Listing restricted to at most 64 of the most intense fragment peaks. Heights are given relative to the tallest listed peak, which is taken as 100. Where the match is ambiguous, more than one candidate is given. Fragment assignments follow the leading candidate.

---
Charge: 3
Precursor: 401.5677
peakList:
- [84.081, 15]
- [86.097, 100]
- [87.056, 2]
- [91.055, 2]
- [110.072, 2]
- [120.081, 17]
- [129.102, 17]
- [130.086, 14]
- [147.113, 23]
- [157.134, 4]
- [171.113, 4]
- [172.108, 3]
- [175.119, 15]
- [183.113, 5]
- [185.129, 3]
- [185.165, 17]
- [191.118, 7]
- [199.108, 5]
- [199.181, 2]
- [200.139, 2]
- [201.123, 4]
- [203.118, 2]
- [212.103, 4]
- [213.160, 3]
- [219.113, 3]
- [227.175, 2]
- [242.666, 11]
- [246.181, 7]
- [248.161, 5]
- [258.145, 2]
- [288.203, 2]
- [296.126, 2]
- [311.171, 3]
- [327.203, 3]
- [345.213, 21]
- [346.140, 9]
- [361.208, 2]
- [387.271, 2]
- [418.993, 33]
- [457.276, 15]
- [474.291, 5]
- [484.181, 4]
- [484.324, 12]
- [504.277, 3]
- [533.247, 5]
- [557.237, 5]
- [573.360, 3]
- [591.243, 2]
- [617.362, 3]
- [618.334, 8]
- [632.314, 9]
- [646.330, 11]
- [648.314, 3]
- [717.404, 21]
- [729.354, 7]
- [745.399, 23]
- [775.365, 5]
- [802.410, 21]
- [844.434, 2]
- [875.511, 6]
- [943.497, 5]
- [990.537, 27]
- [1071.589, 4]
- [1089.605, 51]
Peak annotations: 147.113 [y1] | 248.161 [y2] | 345.213 [y3] | 875.511 [y7] | 990.537 [y8] | 1089.605 [y9] | 213.160 [b2] | 745.399 [b6] | 129.102 [y1-H2O] | 130.086 [y1-NH3] | 327.203 [y3-H2O] | 1071.589 [y9-H2O] | 185.165 [a2] | 717.404 [a6] | 171.113 [internal PT-CO] | 199.108 [internal PT] | 533.247 [internal DRFN] | 84.081 [K-NH3 immonium] | 86.097 [L/I immonium] | 87.056 [N immonium] | 120.081 [F immonium]
Proposed peptide: IVDRFNIPTK (secure)
Modified residues: none
Molecular formula: C55H91N15O15
Theoretical neutral mass: 1201.6819 Da
Cleavages seen: 7 of 9
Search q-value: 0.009
Source protein: UDP-glucuronosyltransferase (NCAV_1269, A0A2K5AS08)
Location: 234-243
Residues the ladder does not order: R4-N6

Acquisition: The sample was sourced from Candidatus Nitrosocaldus cavascurensis. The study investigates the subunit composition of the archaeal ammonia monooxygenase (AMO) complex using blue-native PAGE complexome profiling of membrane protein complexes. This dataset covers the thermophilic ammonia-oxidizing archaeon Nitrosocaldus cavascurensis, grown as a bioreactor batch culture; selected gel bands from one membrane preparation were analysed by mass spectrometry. The sample: material: cell membrane fraction; medium: freshwater medium with 1 mM ammonium chloride and 1 mM pyruvate; setting: bioreactor batch culture at 68 °C, pH 7.0; extract: n-dodecyl-beta-D-maltoside solubilized membrane proteins, blue-native PAGE gel bands. The digestion used trypsin. Acquisition was done on Q Exactive HF. The peak lists were processed by MaxQuant, which moves fragments of known charge to their 1+ m/z.